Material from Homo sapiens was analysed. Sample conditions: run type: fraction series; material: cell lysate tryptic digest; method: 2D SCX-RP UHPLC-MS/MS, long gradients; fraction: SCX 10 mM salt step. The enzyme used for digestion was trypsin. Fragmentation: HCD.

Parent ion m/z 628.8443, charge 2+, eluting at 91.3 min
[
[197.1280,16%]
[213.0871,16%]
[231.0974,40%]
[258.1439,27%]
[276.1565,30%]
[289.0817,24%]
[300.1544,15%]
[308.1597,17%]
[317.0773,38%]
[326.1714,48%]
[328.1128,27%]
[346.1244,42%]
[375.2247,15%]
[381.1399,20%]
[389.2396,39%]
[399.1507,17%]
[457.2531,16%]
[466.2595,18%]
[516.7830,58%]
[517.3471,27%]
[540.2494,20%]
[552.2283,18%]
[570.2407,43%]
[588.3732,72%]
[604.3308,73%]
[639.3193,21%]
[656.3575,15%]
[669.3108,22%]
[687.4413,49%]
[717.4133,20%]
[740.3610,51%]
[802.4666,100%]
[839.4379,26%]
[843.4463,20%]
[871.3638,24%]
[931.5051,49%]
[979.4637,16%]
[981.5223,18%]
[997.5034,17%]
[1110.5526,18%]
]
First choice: [Gln->pyro-Glu]-QLTEDVAKLEK - 99%
Calculated mass: 1255.6660 Da; Error: +6.4 ppm; Protein: Deubiquitinase OTUD6B (OTUD6B, Q8N6M0); Observed mass: 1255.674 Da
Fragment annotation:
* 276.1565 = y2
* 389.2396 = y3
* 588.3732 = y5
* 687.4413 = y6
* 802.4666 = y7
* 931.5051 = y8
* 466.2595 = y8^2
* 516.7830 = y9^2
* 326.1714 = b3
* 570.2407 = b5
* 669.3108 = b6
* 981.5223 = b9
* 258.1439 = y2-18
* 457.2531 = y8-18^2
* 308.1597 = b3-18
* 552.2283 = b5-18
* 197.1280 = a2
* 213.0871 = internal-TE-18
* 231.0974 = internal-TE
* 328.1128 = internal-TED-18
* 346.1244 = internal-TED